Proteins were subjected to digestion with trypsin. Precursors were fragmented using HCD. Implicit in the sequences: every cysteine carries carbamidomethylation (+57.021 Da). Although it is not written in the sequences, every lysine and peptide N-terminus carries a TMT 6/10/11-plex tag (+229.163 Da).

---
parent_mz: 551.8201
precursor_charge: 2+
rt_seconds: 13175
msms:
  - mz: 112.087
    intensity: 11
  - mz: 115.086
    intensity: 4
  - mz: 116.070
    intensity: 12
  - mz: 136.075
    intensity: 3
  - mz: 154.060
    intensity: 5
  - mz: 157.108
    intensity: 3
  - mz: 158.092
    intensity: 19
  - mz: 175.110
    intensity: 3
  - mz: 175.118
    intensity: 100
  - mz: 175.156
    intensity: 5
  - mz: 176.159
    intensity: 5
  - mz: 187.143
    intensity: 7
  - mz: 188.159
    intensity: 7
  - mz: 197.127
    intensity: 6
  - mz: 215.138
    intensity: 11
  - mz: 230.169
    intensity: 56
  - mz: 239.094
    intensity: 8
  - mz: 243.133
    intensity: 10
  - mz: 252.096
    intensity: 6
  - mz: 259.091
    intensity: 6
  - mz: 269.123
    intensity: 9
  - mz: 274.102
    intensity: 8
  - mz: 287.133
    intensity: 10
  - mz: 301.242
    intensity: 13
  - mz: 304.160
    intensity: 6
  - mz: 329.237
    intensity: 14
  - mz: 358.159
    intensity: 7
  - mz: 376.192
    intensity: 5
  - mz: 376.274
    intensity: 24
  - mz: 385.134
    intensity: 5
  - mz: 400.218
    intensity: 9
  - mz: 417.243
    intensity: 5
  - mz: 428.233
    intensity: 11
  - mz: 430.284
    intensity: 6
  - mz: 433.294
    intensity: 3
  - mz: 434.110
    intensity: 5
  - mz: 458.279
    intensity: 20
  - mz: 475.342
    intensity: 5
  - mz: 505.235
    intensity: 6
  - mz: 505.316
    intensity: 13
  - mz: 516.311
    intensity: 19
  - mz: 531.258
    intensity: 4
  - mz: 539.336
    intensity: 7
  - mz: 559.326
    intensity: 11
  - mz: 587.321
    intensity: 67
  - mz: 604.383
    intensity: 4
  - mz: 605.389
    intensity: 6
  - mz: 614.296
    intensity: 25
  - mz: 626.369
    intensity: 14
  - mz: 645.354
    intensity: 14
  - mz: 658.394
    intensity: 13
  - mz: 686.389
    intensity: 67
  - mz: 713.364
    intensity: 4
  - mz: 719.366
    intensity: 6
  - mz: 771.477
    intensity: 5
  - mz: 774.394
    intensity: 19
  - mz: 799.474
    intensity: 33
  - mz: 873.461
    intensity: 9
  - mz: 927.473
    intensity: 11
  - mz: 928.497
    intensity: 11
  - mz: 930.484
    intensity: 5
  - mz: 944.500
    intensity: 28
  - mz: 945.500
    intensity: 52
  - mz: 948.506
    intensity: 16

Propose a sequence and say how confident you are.
1. VEEVLER (confidence 0.99)

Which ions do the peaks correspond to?
112.087  imm R-NH3
157.108  y1-H2O
158.092  y1-NH3
175.118  y1
215.138  internal LE-CO
230.169  whole tag
243.133  internal LE
259.091  internal EE
287.133  y2-NH3
301.242  a1
304.160  y2
329.237  b1
358.159  internal EEV
400.218  y3-NH3
417.243  y3
430.284  a2
458.279  b2
516.311  y4
559.326  a3
587.321  b3
645.354  y5
658.394  a4
686.389  b4
771.477  a5
774.394  y6
799.474  b5

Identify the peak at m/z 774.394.
The peak at m/z 774.394 is y6: the last 6 residues (EEVLER), charge 1+.